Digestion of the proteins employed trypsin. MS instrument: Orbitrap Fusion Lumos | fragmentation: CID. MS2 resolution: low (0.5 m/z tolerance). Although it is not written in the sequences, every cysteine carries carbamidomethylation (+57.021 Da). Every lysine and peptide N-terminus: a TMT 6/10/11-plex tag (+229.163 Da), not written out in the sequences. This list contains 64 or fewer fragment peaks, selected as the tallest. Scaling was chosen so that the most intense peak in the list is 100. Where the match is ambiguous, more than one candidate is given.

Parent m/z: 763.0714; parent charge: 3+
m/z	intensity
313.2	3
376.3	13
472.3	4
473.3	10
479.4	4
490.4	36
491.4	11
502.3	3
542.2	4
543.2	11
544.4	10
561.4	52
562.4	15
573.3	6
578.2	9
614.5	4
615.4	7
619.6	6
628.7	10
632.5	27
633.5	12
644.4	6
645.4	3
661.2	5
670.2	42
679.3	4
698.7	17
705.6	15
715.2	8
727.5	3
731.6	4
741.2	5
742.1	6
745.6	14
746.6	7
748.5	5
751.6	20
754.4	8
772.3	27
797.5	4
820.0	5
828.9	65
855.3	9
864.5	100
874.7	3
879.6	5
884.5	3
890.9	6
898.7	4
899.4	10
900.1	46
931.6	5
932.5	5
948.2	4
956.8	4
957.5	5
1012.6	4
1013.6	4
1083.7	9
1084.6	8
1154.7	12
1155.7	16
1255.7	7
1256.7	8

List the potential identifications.
AAYDFSQAATTGELAANK (confidence 0.99)

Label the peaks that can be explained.
y1 (376.3); y2 (490.4); y3 (561.4); y4 (632.5); y5 (745.6); y6 (874.7); y7 (931.6); b5 (797.5); b6 (884.5); b7 (1012.6); b8 (1083.7); b9 (1154.7); b9++ (578.2); b10 (1255.7); b10++ (628.7); b13++ (772.3); b14++ (828.9); b16++ (899.4); y2-NH3 (473.3); y4-H2O (614.5); y4-NH3 (615.4); y5-H2O (727.5); b11-H2O++ (670.2); b12-H2O++ (698.7); y2 iso1 (491.4); y3 iso1 (562.4); y4 iso1 (633.5); y5 iso1 (746.6)

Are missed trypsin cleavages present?
Missed sites: 0.

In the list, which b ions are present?
b5, b6, b7, b8, b9, b10, b13, b14 and b16.

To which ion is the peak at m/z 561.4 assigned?
m/z 561.4 is identified as y3, representing the last 3 residues (ANK), charge 1+.